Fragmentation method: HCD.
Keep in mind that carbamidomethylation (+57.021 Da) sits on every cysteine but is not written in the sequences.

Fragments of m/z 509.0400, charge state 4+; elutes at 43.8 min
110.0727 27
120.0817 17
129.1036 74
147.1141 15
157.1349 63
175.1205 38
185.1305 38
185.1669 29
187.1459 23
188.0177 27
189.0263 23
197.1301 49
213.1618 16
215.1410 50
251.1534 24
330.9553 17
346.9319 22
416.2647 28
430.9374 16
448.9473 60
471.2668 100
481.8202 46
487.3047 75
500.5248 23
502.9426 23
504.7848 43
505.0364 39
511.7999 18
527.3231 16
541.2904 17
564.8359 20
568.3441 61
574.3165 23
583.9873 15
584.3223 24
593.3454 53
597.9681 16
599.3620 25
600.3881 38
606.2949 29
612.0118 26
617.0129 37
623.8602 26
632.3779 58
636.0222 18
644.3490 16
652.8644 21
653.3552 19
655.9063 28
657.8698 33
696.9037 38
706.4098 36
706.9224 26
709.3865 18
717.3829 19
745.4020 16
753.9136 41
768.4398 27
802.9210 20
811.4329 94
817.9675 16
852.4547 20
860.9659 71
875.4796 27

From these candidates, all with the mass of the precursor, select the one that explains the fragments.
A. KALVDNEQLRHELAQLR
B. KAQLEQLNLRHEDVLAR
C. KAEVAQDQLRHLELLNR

KALVDNEQLRHELAQLR, choice A. Tally of matched b and y ions: 17 for A, 2 for B and 2 for C.

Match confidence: 0.99
Matched peaks:
110.0727 → H immonium
157.1349 → internal AL-CO
175.1205 → y1+
185.1305 → internal AL
185.1669 → internal LV-CO
213.1618 → internal LV
416.2647 → y3+
487.3047 → y4+
502.9426 → y12+++
504.7848 → p-NH3++++
505.0364 → p-NH3++++ M+1
511.7999 → y8++
527.3231 → b5+
541.2904 → y13+++
568.3441 → y9++
574.3165 → y14+++
600.3881 → y5+
612.0118 → y15+++
623.8602 → y10-NH3++
632.3779 → y10++
644.3490 → b11-NH3++
652.8644 → b11++
696.9037 → y11++
717.3829 → b12++
745.4020 → y12-NH3++
753.9136 → y12++
802.9210 → y13-NH3++
811.4329 → y13++
852.4547 → y14-NH3++
860.9659 → y14++